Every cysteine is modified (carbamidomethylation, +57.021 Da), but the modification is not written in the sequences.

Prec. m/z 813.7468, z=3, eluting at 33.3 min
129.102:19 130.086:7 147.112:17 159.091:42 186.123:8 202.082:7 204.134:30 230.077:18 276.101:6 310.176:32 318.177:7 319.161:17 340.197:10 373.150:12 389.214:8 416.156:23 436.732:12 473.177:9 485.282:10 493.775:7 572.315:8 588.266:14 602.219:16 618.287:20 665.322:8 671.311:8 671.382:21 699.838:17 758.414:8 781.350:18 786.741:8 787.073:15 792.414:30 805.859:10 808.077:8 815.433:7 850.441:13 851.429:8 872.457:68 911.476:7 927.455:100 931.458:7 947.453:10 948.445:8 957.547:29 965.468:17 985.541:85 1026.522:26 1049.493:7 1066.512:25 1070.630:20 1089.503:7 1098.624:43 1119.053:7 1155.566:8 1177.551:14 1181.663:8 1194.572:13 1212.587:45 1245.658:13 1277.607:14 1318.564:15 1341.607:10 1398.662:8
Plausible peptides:
1) RNTLSVSGGLLM(+15.99)QTN(+0.98)GKEFANGK 80%
2) another sequence or form 20%
Neutral mass: 2438.219 Da
Assignments:
147.112  y1
204.134  y2
318.177  y3
389.214  y4
665.322  y6
850.441  y8
965.468  y9
1066.512  y10
1194.572  y11
1341.607  y12
671.311  y12++
485.282  b4
572.315  b5
671.382  b6
758.414  b7
815.433  b8
872.457  b9
436.732  b9++
985.541  b10
1098.624  b11
1245.658  b12
129.102  y1-H2O
130.086  y1-NH3
186.123  y2-H2O
947.453  y9-H2O
948.445  y9-NH3
1049.493  y10-NH3
1177.551  y11-NH3
1277.607  y12-CH4SO
1181.663  b12-CH4SO
957.547  a10
1070.630  a11
792.414  p-CH4SO+++
808.077  p-NH3+++
202.082  int(SGG)
276.101  int(M(+15.99)Q)

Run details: The sample was obtained from Prevotella intermedia ATCC 25611 = DSM 20706. Sample details: strain: ATCC 25611. The digest was prepared with trypsin. Data were collected on Orbitrap Fusion Lumos.